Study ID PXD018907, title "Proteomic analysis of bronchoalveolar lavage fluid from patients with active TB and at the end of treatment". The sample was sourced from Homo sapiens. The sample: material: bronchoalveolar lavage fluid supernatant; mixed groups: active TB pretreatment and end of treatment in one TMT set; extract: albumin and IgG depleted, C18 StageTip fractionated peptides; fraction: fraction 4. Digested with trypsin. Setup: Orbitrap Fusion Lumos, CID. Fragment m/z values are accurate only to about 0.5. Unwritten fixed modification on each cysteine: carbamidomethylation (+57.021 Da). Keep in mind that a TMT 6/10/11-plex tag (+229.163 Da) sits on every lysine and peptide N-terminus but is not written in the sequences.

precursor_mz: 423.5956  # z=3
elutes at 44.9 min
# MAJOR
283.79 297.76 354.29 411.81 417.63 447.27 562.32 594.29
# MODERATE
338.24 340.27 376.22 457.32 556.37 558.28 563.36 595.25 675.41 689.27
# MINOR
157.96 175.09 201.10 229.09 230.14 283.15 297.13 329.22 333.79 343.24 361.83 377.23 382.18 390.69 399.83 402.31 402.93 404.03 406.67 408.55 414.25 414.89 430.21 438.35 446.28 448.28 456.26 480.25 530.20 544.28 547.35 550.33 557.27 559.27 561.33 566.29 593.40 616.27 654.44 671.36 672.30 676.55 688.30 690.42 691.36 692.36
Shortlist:
1) LGGHLDAK, 99%
Molecular formula: C51[13C]8H99N13[15N]2O15 | Theoretical neutral mass: 1267.7654 Da | Mass error: -0.4 ppm | Intensity explained: 72% | Bond coverage: 6 of 7 | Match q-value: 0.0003 | Cleavage: one end was not made by the enzyme | Stretches of unproven order: none
Interpreted peaks: b4++ 297.76 | y4++ 338.24 | b1 343.24 | b5++ 354.29 | y1 376.22 | y1 isotope 377.23 | y5++ 406.67 | b6++ 411.81 | p-H2O+++ 417.63 | y2 447.27 | y2 isotope 448.28 | b3 457.32 | y3-H2O 544.28 | y3 562.32 | y3 isotope 563.36 | b4 594.29 | b4 isotope 595.25 | y4 675.41 | y4 isotope 676.55